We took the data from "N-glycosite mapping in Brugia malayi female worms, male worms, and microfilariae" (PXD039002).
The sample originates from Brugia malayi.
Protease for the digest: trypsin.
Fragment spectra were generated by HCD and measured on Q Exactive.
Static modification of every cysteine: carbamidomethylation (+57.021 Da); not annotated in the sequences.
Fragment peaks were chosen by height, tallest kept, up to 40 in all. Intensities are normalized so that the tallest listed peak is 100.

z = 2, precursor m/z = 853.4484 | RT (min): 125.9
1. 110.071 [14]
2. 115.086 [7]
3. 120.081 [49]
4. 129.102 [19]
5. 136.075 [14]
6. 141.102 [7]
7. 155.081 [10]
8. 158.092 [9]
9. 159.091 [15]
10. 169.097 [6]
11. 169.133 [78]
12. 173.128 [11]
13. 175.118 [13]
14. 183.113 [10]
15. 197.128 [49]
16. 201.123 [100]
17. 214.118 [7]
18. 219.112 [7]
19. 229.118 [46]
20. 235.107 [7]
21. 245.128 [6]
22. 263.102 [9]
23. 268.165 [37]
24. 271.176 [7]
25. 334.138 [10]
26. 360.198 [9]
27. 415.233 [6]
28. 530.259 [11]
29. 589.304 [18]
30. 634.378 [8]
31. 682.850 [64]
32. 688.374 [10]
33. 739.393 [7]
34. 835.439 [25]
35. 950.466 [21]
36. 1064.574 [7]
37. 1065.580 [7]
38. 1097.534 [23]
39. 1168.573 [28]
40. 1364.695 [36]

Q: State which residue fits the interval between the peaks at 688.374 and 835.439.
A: The peaks are 147.065 apart, matching phenylalanine (F) with residue mass 147.068.

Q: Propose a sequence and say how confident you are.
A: DIIPVAFDFVTQQGR (almost certain, 99%)

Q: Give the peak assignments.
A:
* 120.08 = Imm-F
* 158.09 = y1-NH3
* 169.13 = internal PV-CO
* 175.12 = y1
* 197.13 = internal PV
* 201.12 = a2
* 219.11 = internal AF
* 229.12 = b2
* 235.11 = internal FD-CO
* 263.10 = internal FD
* 268.17 = internal PVA
* 334.14 = internal AFD
* 360.20 = y3
* 415.23 = internal PVAF
* 530.26 = internal PVAFD
* 589.30 = y5
* 682.85 = y12^2+
* 688.37 = y6
* 739.39 = y13^2+
* 835.44 = y7
* 950.47 = y8
* 1097.53 = y9
* 1168.57 = y10
* 1364.70 = y12

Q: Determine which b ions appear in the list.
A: b2.

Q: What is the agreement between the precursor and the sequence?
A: -0.7 ppm, based on a calculated m/z of 853.4490.

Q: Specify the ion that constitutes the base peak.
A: m/z 201.123, ion a2, the first 2 residues (DI), charge 1+, minus CO.

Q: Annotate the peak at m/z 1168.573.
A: Ion y10 is the peak at m/z 1168.573: the last 10 residues (AFDFVTQQGR), charge 1+.